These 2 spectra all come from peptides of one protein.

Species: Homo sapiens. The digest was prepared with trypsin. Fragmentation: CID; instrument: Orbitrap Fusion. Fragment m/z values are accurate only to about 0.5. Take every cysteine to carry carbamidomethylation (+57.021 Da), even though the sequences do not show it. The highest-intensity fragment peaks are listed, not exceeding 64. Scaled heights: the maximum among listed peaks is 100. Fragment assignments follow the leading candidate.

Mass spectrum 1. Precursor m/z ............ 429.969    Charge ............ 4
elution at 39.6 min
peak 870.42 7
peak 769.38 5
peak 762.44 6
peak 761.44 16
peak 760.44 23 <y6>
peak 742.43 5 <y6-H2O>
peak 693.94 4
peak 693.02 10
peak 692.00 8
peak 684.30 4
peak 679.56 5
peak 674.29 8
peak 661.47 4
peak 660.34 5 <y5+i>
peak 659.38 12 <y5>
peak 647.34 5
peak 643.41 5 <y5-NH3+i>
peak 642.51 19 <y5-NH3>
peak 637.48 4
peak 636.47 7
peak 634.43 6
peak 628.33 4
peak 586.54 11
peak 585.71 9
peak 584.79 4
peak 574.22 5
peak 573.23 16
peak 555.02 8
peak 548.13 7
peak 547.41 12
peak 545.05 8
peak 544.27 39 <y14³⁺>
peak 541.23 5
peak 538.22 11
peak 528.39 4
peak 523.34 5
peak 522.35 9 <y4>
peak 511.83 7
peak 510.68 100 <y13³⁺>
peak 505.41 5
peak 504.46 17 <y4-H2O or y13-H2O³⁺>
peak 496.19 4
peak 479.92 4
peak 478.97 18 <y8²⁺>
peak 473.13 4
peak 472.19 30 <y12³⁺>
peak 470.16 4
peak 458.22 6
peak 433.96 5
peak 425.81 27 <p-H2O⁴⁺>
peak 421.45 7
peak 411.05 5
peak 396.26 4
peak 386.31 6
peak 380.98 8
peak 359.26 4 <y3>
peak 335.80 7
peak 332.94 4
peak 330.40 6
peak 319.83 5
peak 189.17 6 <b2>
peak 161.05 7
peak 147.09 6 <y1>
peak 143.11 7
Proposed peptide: STDDRGEPVTHYLVK (0.99)

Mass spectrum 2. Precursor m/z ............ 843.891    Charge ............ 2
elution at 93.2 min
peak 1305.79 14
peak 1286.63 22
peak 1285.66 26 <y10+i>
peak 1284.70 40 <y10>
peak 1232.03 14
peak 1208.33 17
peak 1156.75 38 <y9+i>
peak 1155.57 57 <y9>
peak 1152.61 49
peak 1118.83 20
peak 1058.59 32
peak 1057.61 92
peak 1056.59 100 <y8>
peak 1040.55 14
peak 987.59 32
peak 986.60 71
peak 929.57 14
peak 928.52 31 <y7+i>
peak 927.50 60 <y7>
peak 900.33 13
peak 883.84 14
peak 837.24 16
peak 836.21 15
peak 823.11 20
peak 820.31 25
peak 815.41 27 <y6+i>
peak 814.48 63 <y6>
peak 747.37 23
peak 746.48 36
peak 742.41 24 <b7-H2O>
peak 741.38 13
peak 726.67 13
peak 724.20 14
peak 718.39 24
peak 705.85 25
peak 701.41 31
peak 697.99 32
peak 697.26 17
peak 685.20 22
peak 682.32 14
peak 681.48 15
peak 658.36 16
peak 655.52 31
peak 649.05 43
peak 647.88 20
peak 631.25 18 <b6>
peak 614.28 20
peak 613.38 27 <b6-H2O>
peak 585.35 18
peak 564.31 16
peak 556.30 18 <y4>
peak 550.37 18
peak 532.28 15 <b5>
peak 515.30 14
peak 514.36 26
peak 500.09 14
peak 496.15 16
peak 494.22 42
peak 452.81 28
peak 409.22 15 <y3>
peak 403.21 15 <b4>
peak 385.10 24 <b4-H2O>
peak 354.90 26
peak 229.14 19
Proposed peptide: ESGEEVEIEEFYVK (0.99)

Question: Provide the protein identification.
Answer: Chromodomain-helicase-DNA-binding protein 7 (CHD7, Q9P2D1).